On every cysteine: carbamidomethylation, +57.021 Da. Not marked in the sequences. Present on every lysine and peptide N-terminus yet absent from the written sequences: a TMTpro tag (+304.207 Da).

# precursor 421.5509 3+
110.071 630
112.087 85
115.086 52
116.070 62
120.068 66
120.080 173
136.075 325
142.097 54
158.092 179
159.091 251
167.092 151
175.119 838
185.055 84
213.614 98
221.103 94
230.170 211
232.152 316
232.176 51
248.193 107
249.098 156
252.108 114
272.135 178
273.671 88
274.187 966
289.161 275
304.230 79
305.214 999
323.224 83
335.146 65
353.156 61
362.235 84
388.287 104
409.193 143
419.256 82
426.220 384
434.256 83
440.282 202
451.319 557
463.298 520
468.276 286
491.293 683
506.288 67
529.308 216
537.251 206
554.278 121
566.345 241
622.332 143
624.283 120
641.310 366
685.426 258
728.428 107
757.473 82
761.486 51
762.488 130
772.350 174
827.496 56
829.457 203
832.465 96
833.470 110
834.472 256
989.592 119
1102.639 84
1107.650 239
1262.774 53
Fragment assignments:
175.119	y1
289.161	y2
426.220	y3
213.614	y3 2+
554.278	y4
641.310	y5
772.350	y6
491.293	b1
622.332	b2
158.092	y1-NH3
272.135	y2-NH3
409.193	y3-NH3
537.251	y4-NH3
624.283	y5-NH3
463.298	a1
335.146	internal SQH-H2O
353.156	internal SQH
110.071	H immonium
112.087	R-NH3 immonium
159.091	W immonium
305.214	whole tag
Peptide candidates:
1) WMSQHNR	near certain, 99%
Mods: only the fixed ones; Theoretical neutral mass: 1261.6311 Da; Error: -0.2 ppm; Explained intensity: 48%; Taxon: Mus musculus; Precursor neutral mass: 1261.631 Da

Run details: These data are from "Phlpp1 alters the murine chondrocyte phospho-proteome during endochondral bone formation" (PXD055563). The sample analysed here came from Mus musculus. Conditions of this sample: material: chondrocytes; extract: total protein (unenriched); fraction: 10. Enzymatic digestion was performed using trypsin. The instrument in this experiment was Orbitrap Fusion Lumos.